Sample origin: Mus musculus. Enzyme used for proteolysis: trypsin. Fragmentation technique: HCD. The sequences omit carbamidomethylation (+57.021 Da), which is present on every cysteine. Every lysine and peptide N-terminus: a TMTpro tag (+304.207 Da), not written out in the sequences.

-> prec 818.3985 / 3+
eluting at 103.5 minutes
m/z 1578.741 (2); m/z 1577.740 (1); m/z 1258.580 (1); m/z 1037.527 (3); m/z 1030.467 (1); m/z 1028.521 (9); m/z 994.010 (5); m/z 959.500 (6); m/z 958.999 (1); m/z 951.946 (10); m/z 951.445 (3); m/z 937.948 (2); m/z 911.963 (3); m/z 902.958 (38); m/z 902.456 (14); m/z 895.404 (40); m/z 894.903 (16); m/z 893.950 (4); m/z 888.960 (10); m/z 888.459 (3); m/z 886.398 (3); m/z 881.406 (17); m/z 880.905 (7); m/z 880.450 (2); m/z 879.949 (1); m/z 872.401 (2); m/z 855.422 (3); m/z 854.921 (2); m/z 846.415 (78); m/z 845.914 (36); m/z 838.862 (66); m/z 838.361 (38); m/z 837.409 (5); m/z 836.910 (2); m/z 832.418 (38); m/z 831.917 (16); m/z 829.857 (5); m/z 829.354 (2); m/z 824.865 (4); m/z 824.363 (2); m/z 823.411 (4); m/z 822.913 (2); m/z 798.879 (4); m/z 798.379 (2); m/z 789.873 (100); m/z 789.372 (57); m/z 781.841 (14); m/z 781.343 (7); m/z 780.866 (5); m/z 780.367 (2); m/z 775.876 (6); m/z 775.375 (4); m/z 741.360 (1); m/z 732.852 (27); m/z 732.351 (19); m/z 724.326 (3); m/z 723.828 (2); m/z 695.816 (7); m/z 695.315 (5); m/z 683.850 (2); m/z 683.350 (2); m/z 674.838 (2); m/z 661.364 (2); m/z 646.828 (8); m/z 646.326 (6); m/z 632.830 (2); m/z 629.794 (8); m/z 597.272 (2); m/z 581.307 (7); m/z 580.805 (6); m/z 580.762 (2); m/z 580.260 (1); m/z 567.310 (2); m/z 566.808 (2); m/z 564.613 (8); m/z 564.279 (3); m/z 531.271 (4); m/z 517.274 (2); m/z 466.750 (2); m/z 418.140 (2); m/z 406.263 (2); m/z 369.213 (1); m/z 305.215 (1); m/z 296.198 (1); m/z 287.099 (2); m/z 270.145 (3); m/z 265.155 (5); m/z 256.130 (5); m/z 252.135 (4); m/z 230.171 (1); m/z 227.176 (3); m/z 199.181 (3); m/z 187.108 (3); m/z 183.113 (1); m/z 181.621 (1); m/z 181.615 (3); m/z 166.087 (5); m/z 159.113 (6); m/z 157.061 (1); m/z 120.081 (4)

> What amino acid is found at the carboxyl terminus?
Phenylalanine (F).

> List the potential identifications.
TWS(+79.97)RDEVMGDNLLLSSVF
Confidence: 95%
Close rivals: none

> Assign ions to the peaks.
789.873  b11-H3PO4++ 13C
838.862  b11++ 13C
789.372  b11-H3PO4++
838.361  b11++
845.914  b12-H3PO4++
732.852  b10-H3PO4++ 13C
732.351  b10-H3PO4++
894.903  b12++
902.456  b13-H3PO4++
646.828  b8-H3PO4++ 13C
629.794  b7++
581.307  b7-H3PO4++ 13C
781.343  b10++
695.816  b8++ 13C
580.805  b7-H3PO4++
646.326  b8-H3PO4++
695.315  b8++
166.087  y1
265.155  y2
531.271  b6-H3PO4++
120.081  Imm-F
951.445  b13++
724.326  b9++ 13C
674.838  b9-H3PO4++
287.099  GDN internal
466.750  b5-H3PO4++
418.140  MGDN internal
406.263  b1
1578.741  b11-H3PO4 13C
661.364  b3-H3PO4
829.354  b11-H2O++
580.762  b6++ 13C
723.828  b9++
958.999  b14-H3PO4++
580.260  b6++
305.215  tag ion
1577.740  b11-H3PO4
1258.580  b7
1030.467  b5